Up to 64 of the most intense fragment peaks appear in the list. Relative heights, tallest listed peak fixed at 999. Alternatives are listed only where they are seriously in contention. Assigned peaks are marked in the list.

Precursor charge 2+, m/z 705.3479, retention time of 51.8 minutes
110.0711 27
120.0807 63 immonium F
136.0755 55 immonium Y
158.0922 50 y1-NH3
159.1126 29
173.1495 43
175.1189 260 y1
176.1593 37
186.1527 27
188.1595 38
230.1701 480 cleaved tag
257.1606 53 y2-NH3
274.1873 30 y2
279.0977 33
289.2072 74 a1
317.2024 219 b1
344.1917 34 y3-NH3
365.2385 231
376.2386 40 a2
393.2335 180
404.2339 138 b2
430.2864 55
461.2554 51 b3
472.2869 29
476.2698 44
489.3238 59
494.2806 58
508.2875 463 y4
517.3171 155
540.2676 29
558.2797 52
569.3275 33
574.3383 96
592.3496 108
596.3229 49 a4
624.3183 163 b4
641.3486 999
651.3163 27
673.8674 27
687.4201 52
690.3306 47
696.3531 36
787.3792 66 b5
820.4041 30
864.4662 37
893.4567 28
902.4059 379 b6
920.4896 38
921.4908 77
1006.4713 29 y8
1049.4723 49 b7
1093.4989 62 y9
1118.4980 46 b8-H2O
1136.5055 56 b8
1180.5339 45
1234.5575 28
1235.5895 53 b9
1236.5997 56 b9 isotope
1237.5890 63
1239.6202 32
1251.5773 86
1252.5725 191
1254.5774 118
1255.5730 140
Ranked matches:
  (tmt)-SSGYYDFSVR (99%)
PTMs: a TMT 6/10/11-plex tag on the N-terminus
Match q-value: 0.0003
From protein: Dolichyl-diphosphooligosaccharide--protein glycosyltransferase subunit 2 (Rpn2, Q9DBG6)
Protein positions: 342-351
Organism: Mus musculus
Neutral mass: 1408.681 Da
Termini: one end was not made by the enzyme

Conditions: Organisms in this study: Homo sapiens and Mus musculus. Sample details: method: TMT isobaric labelling, high pH reversed-phase fractionation, nanoLC-MS/MS DDA; fraction: fraction 10. Digested with trypsin. Spectra were acquired by HCD fragmentation.